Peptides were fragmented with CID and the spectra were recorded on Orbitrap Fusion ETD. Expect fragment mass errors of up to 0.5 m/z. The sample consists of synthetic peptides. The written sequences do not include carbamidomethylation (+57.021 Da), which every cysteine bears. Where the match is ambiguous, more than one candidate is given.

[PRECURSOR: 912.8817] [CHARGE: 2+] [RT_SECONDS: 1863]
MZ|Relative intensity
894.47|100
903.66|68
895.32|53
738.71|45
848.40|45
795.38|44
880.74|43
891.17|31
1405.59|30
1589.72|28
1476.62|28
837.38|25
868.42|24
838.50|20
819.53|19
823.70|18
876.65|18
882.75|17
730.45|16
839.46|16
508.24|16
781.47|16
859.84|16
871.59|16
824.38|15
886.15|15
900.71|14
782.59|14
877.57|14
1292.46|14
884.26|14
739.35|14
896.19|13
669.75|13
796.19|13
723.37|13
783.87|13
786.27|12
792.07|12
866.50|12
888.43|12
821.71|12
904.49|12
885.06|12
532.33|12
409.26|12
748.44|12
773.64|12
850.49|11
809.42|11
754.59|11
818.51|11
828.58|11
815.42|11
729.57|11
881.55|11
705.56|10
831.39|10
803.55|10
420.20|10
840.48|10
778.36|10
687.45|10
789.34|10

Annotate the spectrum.
y4 420.20; b6 687.45; b13(2+) 738.71; b14(2+) 795.38; y7 809.42; b8 888.43; prec-H2O(2+) 903.66; b11 1292.46; b12 1405.59; b13 1476.62; b14 1589.72

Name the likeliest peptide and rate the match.
  HGYDVDSNQEM(+15.99)IALGC - confident